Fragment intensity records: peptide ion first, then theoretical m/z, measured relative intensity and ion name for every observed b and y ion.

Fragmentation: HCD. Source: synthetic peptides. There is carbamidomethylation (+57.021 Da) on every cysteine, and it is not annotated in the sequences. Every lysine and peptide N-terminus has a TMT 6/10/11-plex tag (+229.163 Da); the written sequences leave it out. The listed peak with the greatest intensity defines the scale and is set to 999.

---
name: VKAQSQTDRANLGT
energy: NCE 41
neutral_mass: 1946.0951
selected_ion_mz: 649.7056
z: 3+
data:
  120.07: 340  # y1
  177.09: 200  # y2
  290.17: 40  # y3
  329.24: 899  # b1
  343.75: 759  # b2(2+)
  379.27: 619  # b3(2+)
  443.30: 999  # b4(2+)
  486.82: 420  # b5(2+)
  550.85: 549  # b6(2+)
  601.37: 220  # b7(2+)
  631.35: 729  # y6
  658.88: 749  # b8(2+)
  686.50: 50  # b2
  736.93: 70  # b9(2+)
  746.38: 110  # y7
  757.53: 30  # b3
  772.45: 50  # b10(2+)
  809.94: 260  # y13(2+)
  829.47: 150  # b11(2+)
  847.43: 160  # y8
  885.59: 40  # b4
  886.01: 50  # b12(2+)
  914.53: 50  # b13(2+)
  975.49: 100  # y9
  1062.52: 240  # y10
  1100.68: 20  # b6
  1190.58: 100  # y11
  1261.61: 150  # y12
  1316.76: 20  # b8

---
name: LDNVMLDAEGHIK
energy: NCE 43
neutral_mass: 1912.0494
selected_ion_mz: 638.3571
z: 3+
data:
  313.71: 140  # y3(2+)
  342.22: 50  # y4(2+)
  343.25: 90  # b1
  376.28: 999  # y1
  406.75: 20  # y5(2+)
  442.26: 30  # y6(2+)
  458.28: 330  # b2
  489.36: 719  # y2
  572.32: 699  # b3
  626.42: 110  # y3
  671.39: 749  # b4
  683.44: 180  # y4
  802.43: 380  # b5
  812.48: 40  # y5
  883.52: 50  # y6
  915.52: 60  # b6
  998.55: 40  # y7
  1030.54: 190  # b7
  1101.58: 30  # b8
  1111.63: 20  # y8
  1230.62: 30  # b9
  1287.65: 40  # b10

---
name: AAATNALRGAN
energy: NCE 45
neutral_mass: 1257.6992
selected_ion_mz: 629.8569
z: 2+
data:
  133.06: 180  # y1
  204.10: 20  # y2
  261.12: 30  # y3
  301.21: 659  # b1
  372.24: 569  # b2
  417.22: 140  # y4
  443.28: 609  # b3
  499.80: 90  # b8(2+)
  528.31: 20  # b9(2+)
  530.30: 70  # y5
  544.33: 430  # b4
  563.83: 20  # b10(2+)
  601.34: 90  # y6
  658.37: 999  # b5
  715.38: 70  # y7
  729.41: 619  # b6
  816.43: 50  # y8
  842.49: 120  # b7
  887.47: 60  # y9
  958.51: 110  # y10

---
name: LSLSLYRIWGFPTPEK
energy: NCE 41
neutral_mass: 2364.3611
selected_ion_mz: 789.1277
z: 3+
data:
  301.69: 170  # y3(2+)
  343.25: 460  # b1
  376.28: 769  # y1
  430.29: 280  # b2
  505.32: 130  # y2
  531.83: 170  # b7(2+)
  543.37: 200  # b3
  588.37: 40  # b8(2+)
  602.37: 999  # y3
  630.40: 380  # b4
  681.41: 50  # b9(2+)
  703.42: 150  # y4
  709.92: 90  # b10(2+)
  730.42: 40  # y10(2+)
  743.49: 380  # b5
  800.47: 509  # y5
  831.98: 40  # b12(2+)
  868.49: 100  # y12(2+)
  882.51: 80  # b13(2+)
  906.55: 180  # b6
  912.01: 60  # y13(2+)
  947.54: 90  # y6
  995.55: 40  # b15(2+)
  1004.56: 230  # y7
  1012.06: 120  # y15(2+)
  1062.65: 40  # b7
  1190.64: 70  # y8
  1418.84: 40  # b10
  1735.97: 60  # y12

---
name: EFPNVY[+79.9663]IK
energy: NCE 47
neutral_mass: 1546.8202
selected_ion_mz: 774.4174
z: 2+
data:
  359.21: 999  # b1
  376.28: 350  # y1
  489.36: 130  # y2
  506.28: 300  # b2
  603.33: 40  # b3
  717.38: 170  # b4
  732.39: 60  # y3
  816.45: 60  # b5
  831.46: 30  # y4
  1042.55: 10  # y6

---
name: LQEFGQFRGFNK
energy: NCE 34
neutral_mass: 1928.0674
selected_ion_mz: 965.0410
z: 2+
data:
  343.25: 999  # b1
  376.28: 779  # y1
  471.31: 420  # b2
  490.32: 210  # y2
  600.36: 629  # b3
  618.34: 80  # b8(2+)
  665.37: 719  # y9(2+)
  694.41: 519  # y4
  729.89: 130  # y10(2+)
  747.42: 260  # b4
  777.41: 260  # b11(2+)
  793.92: 250  # y11(2+)
  804.45: 110  # b5
  850.51: 110  # y5
  932.50: 380  # b6
  997.58: 150  # y6
  1182.66: 230  # y8
  1235.67: 170  # b8
  1329.73: 290  # y9
  1458.77: 150  # y10
  1586.83: 190  # y11

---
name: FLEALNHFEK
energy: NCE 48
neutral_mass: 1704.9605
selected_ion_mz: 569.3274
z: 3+
data:
  376.28: 400  # y1
  377.24: 470  # b1
  395.23: 30  # y4(2+)
  490.32: 410  # b2
  505.32: 490  # y2
  601.33: 80  # b8(2+)
  619.37: 999  # b3
  652.39: 430  # y3
  690.40: 689  # b4
  789.45: 40  # y4
  803.49: 200  # b5
  917.53: 100  # b6

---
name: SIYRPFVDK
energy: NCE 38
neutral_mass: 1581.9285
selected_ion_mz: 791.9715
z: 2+
data:
  317.20: 220  # b1
  376.28: 999  # y1
  430.29: 220  # b2
  491.30: 110  # y2
  590.37: 70  # y3
  593.35: 140  # b3
  604.34: 250  # b8(2+)
  749.45: 250  # b4
  834.49: 420  # y5
  1092.64: 30  # b7
  1207.67: 529  # b8

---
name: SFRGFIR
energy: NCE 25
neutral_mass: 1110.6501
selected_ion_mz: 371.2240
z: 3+
data:
  175.12: 699  # y1
  218.14: 70  # y3(2+)
  246.65: 40  # y4(2+)
  288.20: 320  # y2
  310.69: 410  # b3(2+)
  317.20: 320  # b1
  324.70: 30  # y5(2+)
  339.20: 110  # b4(2+)
  398.23: 100  # y6(2+)
  412.73: 539  # b5(2+)
  435.27: 210  # y3
  464.27: 380  # b2
  469.28: 679  # b6(2+)
  492.29: 999  # y4
  824.46: 40  # b5